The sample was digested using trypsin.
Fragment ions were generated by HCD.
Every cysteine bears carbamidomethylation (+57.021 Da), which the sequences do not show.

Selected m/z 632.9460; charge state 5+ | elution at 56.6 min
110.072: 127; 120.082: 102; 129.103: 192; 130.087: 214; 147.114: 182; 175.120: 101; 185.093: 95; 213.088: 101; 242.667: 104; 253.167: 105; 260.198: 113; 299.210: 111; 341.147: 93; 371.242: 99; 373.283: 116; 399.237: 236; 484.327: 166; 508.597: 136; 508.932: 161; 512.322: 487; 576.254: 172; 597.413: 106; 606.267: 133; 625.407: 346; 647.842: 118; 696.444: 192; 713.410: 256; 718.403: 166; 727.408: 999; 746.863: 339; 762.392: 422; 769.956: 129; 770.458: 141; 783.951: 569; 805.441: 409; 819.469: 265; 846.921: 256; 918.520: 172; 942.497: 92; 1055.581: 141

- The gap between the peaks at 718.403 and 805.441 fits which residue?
  The residue matching the gap of 87.038 is serine (S), residue mass 87.032.

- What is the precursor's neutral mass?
  3159.694 Da; that is (m/z − 1.00728) times 5.

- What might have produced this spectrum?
  1. IREILAETIREELAPDQQHLSTEDLIK (almost certain)

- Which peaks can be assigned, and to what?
  - immonium H, 110.07
- y1-H2O, 129.10
- y1-NH3, 130.09
- y1, 147.11
- internal-PD-CO, 185.09
- internal-PD, 213.09
- b2-NH3, 253.17
- y2, 260.20
- internal-PDQ, 341.15
- a3, 371.24
- y3, 373.28
- b3, 399.24
- a4, 484.33
- y13+++, 508.60
- y13+++ isotope, 508.93
- b4, 512.32
- a5, 597.41
- internal-PDQQH, 606.27
- b5, 625.41
- y11-NH3++, 647.84
- b6, 696.44
- y6, 718.40
- b12++, 727.41
- y13++, 762.39
- b13++, 783.95
- y7, 805.44
- b14++, 819.47
- y8, 918.52
- y9, 1055.58

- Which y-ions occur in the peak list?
  y1, y2, y3, y6, y7, y8, y9 and y13.

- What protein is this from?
  Centrosomal protein of 76 kDa (CEP76, Q8TAP6), residues 28 to 54.

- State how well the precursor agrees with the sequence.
  The deviation from the calculated m/z of 632.9428 is +5.1 ppm.

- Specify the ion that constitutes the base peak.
  What appears at m/z 727.408 is b12++, namely the first 12 residues (IREILAETIREE), charge 2+.